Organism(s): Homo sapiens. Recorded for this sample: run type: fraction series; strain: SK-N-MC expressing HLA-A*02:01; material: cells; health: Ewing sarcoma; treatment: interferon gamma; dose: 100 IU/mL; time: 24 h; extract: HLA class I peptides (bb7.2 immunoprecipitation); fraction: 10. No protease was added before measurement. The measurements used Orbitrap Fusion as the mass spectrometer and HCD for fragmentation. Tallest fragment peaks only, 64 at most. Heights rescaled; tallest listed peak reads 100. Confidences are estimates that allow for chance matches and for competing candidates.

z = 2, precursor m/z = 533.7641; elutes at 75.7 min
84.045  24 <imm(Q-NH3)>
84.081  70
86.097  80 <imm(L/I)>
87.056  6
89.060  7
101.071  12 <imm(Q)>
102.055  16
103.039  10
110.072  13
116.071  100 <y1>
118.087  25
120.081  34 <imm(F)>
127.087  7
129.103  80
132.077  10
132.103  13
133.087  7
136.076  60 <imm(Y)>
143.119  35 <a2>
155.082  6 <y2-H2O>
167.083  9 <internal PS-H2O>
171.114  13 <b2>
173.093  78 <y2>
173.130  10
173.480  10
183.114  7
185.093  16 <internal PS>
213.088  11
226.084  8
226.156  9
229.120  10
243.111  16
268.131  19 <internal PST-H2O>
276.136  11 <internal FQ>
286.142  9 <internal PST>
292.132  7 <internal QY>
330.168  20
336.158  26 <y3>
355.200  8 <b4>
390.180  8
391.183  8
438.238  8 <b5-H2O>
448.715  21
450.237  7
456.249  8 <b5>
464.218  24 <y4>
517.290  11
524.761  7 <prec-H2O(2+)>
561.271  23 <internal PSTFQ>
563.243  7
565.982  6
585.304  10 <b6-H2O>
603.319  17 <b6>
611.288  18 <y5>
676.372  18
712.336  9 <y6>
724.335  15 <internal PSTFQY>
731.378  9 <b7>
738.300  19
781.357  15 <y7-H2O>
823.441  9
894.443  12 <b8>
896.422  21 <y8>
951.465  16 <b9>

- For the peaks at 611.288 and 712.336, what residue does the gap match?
  Peak-to-peak difference 101.048; matches threonine (T), residue mass 101.048.

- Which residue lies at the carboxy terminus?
  Proline, i.e. P.

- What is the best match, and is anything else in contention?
  GLPSTFQYGP (firm)

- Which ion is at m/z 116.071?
  m/z 116.071 is y1: the last residue (P), charge 1+.

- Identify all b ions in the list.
  b2, b4, b5, b6, b7, b8 and b9.